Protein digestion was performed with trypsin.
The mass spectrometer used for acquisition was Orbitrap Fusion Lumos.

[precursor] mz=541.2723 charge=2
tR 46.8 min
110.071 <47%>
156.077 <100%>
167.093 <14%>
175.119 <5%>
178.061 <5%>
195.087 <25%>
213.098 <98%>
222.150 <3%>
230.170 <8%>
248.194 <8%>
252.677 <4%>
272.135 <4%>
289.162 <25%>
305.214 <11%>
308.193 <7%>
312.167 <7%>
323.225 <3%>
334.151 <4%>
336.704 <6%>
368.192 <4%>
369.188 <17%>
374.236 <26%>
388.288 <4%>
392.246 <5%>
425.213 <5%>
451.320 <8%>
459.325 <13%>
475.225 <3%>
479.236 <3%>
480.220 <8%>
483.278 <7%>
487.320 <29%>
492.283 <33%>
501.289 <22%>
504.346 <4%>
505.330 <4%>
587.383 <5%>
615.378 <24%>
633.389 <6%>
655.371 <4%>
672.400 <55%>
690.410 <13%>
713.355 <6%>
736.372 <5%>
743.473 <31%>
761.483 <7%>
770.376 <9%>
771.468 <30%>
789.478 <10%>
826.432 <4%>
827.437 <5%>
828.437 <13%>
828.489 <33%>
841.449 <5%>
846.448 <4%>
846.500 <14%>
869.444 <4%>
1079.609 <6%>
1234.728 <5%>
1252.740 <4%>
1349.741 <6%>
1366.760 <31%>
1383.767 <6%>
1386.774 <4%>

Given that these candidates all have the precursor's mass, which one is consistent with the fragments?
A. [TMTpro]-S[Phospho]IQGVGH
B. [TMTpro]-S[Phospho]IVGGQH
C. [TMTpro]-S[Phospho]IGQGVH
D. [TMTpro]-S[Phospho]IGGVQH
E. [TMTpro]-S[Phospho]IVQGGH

A, that is, [TMTpro]-S[Phospho]IQGVGH.

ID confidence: very high
Fragment matches: 110.07 imm(H) | 156.08 y(1) | 195.09 y(2)-H2O | 213.10 y(2) | 305.21 tag ion | 312.17 y(3) | 369.19 y(4) | 480.22 y(5)-NH3 | 487.32 b(2)-H3PO4 | 492.28 precursor-H3PO4(2+) | 615.38 b(3)-H3PO4 | 672.40 b(4)-H3PO4 | 713.36 b(3) | 770.38 b(4) | 771.47 b(5)-H3PO4 | 828.49 b(6)-H3PO4 | 841.45 a(5) | 869.44 b(5)